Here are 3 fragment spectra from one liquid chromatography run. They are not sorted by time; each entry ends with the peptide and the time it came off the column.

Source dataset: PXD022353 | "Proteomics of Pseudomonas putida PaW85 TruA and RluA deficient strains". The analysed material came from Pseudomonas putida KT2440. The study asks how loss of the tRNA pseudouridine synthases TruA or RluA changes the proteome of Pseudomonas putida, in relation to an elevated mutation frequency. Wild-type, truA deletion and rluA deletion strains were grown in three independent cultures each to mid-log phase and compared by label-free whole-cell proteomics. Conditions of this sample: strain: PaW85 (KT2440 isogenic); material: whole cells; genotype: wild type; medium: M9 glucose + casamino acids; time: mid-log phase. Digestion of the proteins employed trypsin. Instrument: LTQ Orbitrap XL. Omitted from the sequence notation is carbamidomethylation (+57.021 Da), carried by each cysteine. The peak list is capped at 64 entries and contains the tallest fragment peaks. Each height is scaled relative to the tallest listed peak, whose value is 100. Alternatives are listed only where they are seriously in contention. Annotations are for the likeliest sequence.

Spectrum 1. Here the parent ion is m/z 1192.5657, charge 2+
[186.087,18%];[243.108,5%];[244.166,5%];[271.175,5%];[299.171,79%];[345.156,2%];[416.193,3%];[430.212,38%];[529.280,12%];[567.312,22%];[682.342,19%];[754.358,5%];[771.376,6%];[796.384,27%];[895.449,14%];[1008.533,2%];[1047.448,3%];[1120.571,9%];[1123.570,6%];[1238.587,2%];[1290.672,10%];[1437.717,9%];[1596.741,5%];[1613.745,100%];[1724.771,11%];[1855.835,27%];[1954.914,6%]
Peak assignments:
567.312: y5
682.342: y6 +N(deam)
796.384: y7 +N
895.449: y8 +V
1008.533: y9 +I
1123.570: y10 +D
1238.587: y11 +D
1613.745: y14 +PMF
1855.835: y16 +NQ
1954.914: y17 +V
186.087: b2 +NA
299.171: b3 +I
430.212: b4 +M
529.280: b5 +V
771.376: b7 +NQ
1724.771: y15-NH3
754.358: b7-NH3
271.175: a3
243.108: NQ internal
345.156: MVN internal
Possible sequences:
#1 NAIMVNQPMFDDIVNN(deam)GLYSK (prob. 0.98)
Recorded at 206.4 min

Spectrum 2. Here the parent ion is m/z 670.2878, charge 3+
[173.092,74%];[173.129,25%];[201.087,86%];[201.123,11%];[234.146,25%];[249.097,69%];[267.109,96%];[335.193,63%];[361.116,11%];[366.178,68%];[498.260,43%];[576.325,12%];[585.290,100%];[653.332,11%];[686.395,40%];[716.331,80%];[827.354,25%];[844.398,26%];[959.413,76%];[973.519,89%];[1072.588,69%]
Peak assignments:
234.146: y2 +SK
335.193: y3 +T
498.260: y4 +Y
585.290: y5 +S
716.331: y6 +M
844.398: y7 +Q
959.413: y8 +D
201.087: b2 +AE
361.116: b3 +C
827.354: y7-NH3
173.092: a2
173.129: VT-CO internal
201.123: VT internal
Possible sequences:
#1 AECSVTVDSTDQMSYTSK (prob. 0.99)
Recorded at 93.2 min

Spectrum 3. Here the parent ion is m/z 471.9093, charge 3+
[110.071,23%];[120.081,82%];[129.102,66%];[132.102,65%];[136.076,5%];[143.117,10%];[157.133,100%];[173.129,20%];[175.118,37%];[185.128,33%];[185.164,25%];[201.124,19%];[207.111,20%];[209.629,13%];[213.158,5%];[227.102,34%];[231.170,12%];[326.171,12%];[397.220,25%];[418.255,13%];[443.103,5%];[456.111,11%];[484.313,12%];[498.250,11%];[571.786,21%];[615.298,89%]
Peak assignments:
175.118: y1 +R
418.255: y3 +SR
209.629: y3 2+
397.220: y6 2+ +LFN(deam)
498.250: y8 2+ +SD
571.786: y9 2+ +F
615.298: y10 2+ +S
185.128: b2 +AL
157.133: a2
173.129: LS-CO internal
201.124: LS internal
120.081: imm(F)
Possible sequences:
#1 ALSFSDLFN(deam)SRR (prob. 0.99)
Recorded at 185.6 min